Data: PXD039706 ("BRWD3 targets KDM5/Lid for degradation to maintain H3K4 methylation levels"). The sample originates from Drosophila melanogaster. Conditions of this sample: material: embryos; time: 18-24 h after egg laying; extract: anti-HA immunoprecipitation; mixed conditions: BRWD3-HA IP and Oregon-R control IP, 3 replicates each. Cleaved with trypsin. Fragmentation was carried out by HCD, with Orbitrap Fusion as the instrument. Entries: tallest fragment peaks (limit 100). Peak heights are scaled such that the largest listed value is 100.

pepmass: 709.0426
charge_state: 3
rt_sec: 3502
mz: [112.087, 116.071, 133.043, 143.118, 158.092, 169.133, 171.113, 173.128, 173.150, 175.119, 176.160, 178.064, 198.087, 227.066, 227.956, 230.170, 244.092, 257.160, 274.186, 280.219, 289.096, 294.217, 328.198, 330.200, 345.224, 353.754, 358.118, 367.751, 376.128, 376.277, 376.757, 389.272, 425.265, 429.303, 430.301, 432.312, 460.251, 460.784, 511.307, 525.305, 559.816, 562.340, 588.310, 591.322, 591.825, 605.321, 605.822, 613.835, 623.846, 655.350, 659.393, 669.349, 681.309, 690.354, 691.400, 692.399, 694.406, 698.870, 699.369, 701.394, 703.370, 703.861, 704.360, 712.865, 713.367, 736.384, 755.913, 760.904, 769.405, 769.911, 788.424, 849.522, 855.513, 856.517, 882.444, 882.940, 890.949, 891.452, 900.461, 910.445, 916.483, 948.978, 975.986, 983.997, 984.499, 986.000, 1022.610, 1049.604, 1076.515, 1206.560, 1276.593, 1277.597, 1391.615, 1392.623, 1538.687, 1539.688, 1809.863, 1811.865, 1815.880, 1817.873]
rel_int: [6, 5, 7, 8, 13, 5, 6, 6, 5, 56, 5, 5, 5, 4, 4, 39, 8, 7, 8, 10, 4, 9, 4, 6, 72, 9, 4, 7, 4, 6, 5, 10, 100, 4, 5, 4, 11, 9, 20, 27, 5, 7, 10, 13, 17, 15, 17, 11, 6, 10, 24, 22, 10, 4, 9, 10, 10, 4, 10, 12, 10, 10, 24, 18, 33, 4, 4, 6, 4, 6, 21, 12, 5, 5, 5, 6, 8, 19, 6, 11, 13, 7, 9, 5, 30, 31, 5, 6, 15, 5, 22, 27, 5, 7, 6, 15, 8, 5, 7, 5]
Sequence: (+229.16)-K(+229.16)FDAEC(+57.02)QSLQDAVR
P(correct): 99%
Also possible: none
Modifications: a TMT 6/10/11-plex tag on the N-terminus, a TMT 6/10/11-plex tag on K1 and carbamidomethylation on C6
Elemental formula: C85[13C]8H151N23[15N]2O29S
Calculated mass: 2124.1039 Da
Error: +1.0 ppm
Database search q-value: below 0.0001
Precursor neutral mass: 2124.106 Da
Residues whose order the peaks leave open: none
Identified fragments: 175.12 y1 +R, 274.19 y2 +V, 345.22 y3 +A, 460.25 y4 +D, 588.31 y5 +Q, 701.39 y6 +L, 788.42 y7 +S, 916.48 y8 +Q, 1076.52 y9 +C(+57.02), 1276.59 y11 +AE, 1391.62 y12 +D, 1538.69 y13 +F, 294.22 b1²⁺ +(+229.16)-K(+229.16), 367.75 b2²⁺ +F, 849.52 b3 +D, 425.27 b3²⁺, 460.78 b4²⁺ +A, 1049.60 b5 +E, 525.31 b5²⁺, 605.32 b6²⁺ +C(+57.02), 669.35 b7²⁺ +Q, 712.87 b8²⁺ +S, 769.41 b9²⁺ +L, 890.95 b11²⁺ +QD, 158.09 y1-NH3, 257.16 y2-NH3, 328.20 y3-NH3, 703.86 b8-H2O²⁺, 882.44 b11-NH3²⁺, 703.37 p-NH3³⁺, 143.12 AV-CO internal, 171.11 AV internal, 244.09 QD internal, 289.10 C(+57.02)Q internal, 358.12 C(+57.02)QS-H2O internal, 376.13 C(+57.02)QS internal, 112.09 immonium R-NH3, 133.04 immonium C(cam), 230.17 tag ion, 605.82 b6²⁺ 13C, 769.91 b9²⁺ 13C, 882.94 b11-NH3²⁺ 13C, 1277.60 y11 13C, 1392.62 y12 13C